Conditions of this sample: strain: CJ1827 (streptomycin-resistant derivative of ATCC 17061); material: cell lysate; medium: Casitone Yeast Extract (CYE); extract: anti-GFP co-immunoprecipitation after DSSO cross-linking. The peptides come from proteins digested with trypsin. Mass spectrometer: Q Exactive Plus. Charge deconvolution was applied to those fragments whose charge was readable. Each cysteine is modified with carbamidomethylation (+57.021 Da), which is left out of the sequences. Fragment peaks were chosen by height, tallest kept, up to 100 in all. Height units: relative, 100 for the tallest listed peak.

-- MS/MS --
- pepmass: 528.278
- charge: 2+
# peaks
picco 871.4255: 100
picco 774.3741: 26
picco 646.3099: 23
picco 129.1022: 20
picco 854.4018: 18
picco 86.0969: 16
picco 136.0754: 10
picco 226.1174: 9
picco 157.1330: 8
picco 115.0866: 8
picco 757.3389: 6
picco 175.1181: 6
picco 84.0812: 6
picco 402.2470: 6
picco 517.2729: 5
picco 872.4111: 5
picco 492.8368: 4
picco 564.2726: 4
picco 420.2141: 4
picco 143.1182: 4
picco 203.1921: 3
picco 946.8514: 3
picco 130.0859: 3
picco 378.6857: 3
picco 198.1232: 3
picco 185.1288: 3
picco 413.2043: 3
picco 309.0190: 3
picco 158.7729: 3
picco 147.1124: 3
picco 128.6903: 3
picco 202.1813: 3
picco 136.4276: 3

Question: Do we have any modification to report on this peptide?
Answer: No.

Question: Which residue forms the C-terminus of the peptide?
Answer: Arginine, written R.

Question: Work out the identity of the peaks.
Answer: 175.1181 (y1 +R); 402.2470 (y3 +IN); 517.2729 (y4 +D); 646.3099 (y5 +E); 774.3741 (y6 +Q); 871.4255 (y7 +P); 185.1288 (b2 +AL); 757.3389 (y6-NH3); 378.6857 (y6-H2O++); 854.4018 (y7-NH3); 157.1330 (a2); 198.1232 (int PQ-CO); 226.1174 (int PQ); 86.0969 (Imm-L/I)

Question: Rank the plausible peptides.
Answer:
1. ALPQEDINR - 99%

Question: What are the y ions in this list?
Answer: y1, y3, y4, y5, y6 and y7.